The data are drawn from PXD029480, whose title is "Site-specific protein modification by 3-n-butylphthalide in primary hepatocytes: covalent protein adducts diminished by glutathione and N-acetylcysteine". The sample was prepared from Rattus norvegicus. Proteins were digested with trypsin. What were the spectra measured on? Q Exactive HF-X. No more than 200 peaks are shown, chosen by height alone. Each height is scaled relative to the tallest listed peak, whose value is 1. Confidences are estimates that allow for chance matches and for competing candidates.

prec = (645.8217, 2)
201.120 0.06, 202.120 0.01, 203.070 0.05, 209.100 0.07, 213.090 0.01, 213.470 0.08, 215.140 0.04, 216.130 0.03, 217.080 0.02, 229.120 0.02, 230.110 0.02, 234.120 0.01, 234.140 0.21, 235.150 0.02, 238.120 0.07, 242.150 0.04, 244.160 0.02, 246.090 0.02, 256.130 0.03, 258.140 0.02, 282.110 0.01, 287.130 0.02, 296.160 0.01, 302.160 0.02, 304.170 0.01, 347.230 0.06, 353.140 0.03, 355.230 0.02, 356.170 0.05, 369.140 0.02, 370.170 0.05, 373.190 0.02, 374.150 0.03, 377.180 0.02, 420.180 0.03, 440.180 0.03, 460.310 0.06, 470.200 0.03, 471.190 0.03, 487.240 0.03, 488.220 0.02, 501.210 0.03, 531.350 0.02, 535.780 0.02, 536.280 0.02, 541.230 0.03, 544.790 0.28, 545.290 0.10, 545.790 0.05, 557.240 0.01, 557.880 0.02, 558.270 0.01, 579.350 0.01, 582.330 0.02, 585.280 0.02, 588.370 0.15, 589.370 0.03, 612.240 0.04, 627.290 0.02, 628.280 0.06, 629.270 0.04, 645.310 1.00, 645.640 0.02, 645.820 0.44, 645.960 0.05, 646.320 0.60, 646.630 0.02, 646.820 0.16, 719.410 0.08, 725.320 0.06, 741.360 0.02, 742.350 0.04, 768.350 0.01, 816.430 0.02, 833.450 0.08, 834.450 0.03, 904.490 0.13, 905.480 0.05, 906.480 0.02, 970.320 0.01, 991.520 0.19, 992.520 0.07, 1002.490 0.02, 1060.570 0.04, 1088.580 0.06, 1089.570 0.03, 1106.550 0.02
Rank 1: SDPSANMGALISK
Conf.: confident
Modified residues: none | Calculated monoisotopic mass: 1289.6286 Da | Precursor error: +0.2 ppm | Explained intensity: 58% | Residues whose order the peaks leave open: S1-D2, S12-K13
Marked peaks:
mz,ion
646.32,parent++ 13C
645.82,parent++
544.79,y11++
234.14,y2
991.52,y10
646.82,parent++ 13C2
588.37,y6
904.49,y9
545.29,y11++ 13C
719.41,y7
833.45,y8
992.52,y10 13C
238.12,internal PSA-H2O
347.23,y3
1088.58,y11
460.31,y4
545.79,y11++ 13C2
203.07,b2
370.17,internal PSAN
242.15,internal GAL
834.45,y8 13C
216.13,y2-H2O
501.21,internal PSANM
256.13,internal PSA
440.18,b5-H2O
589.37,y6 13C
374.15,internal ANMG
531.35,y5
373.19,internal MGAL
369.14,b4-H2O
355.23,internal GALI
816.43,y8-NH3
535.78,y11-H2O++
536.28,y11-H2O++ 13C
246.09,internal NM
282.11,b3-H2O